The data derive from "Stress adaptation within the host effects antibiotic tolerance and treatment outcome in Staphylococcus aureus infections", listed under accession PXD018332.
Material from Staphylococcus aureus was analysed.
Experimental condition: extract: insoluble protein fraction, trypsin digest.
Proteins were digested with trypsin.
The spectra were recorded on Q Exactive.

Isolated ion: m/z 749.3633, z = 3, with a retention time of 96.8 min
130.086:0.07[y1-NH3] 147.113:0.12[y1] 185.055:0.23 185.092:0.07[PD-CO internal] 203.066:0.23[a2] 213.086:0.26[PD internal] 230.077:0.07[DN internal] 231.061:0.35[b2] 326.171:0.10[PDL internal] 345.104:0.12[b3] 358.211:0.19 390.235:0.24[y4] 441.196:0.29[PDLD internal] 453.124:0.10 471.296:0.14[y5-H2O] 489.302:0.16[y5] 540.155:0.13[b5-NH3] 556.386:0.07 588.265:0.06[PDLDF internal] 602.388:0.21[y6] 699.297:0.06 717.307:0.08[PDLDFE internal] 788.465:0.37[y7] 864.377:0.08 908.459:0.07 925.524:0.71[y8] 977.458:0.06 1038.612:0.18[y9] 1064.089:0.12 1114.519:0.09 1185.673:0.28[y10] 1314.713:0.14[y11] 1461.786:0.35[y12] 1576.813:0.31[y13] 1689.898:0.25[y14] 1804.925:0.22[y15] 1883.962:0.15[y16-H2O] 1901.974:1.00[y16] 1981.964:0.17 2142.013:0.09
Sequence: DDNPDLDFEFIHWLVSGVK
Confidence in the match: 0.99
Modified residues: none
Calculated mass: 2245.0691 Da
Cleavages seen: 15 of 18
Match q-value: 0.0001
Precursor neutral mass: 2245.068 Da